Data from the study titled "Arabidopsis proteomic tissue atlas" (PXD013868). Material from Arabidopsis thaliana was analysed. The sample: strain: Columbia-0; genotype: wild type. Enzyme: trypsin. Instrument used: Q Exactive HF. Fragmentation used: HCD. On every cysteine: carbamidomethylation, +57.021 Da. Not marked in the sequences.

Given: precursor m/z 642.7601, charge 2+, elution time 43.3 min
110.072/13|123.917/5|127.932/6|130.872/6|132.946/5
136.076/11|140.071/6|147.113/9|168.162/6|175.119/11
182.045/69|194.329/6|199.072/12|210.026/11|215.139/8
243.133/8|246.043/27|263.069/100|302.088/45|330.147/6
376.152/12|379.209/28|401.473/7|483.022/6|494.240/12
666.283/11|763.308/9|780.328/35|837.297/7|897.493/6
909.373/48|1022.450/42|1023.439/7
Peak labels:
- 175.119: y1
- 379.209: y3
- 494.240: y4
- 666.283: y6
- 780.328: y7
- 909.373: y8
- 1022.450: y9
- 263.069: b2
- 376.152: b3
- 763.308: y7-NH3
- 199.072: b2-CH4SO
- 215.139: int. IE-CO
- 243.133: int. IE
Call: DM[+15.9949]IENGDDFGR
Est. probability: 99%
PTMs: oxidation on M2 | Calculated mass: 1283.5088 Da